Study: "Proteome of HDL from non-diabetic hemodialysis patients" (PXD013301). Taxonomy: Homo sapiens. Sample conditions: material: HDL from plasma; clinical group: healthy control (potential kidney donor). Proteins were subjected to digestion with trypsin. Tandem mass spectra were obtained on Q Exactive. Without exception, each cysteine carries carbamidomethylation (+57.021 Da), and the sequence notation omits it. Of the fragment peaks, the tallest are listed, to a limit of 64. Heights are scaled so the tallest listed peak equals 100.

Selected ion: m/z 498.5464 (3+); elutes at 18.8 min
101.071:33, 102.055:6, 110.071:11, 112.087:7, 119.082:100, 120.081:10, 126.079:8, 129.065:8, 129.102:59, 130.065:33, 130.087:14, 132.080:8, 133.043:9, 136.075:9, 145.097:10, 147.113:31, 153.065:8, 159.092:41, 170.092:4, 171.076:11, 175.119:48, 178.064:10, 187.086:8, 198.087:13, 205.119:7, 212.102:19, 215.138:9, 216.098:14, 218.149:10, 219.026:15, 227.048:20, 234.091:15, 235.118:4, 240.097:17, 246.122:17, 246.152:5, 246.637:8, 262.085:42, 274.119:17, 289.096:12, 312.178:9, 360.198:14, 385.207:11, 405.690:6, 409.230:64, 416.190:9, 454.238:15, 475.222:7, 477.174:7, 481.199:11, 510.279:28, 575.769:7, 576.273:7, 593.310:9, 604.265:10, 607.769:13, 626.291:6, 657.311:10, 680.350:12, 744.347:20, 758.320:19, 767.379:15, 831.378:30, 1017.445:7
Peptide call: TCQSWSSM[Oxidation]TPHR
Probability: 99%
Chemical formula: C60H92N20O21S2
Monoisotopic mass: 1492.6187 Da
Precursor error: -0.9 ppm
Matched intensity: 41%
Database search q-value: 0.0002
Taxon: Homo sapiens
Neutral mass: 1492.617 Da
Peak identities: 101.07 is imm. Q | 110.07 is imm. H | 112.09 is imm. R-17 | 133.04 is imm. C(cam) | 159.09 is imm. W | 175.12 is y1 | 205.12 is y3^2+ | 234.09 is a2 | 246.64 is y4-18^2+ | 262.09 is b2 | 312.18 is y2 | 409.23 is y3 | 416.19 is y7^2+ | 477.17 is b4 | 510.28 is y4 | 607.77 is y10-18^2+ | 657.31 is y5 | 680.35 is y6-64 | 744.35 is y6 | 767.38 is y7-64 | 831.38 is y7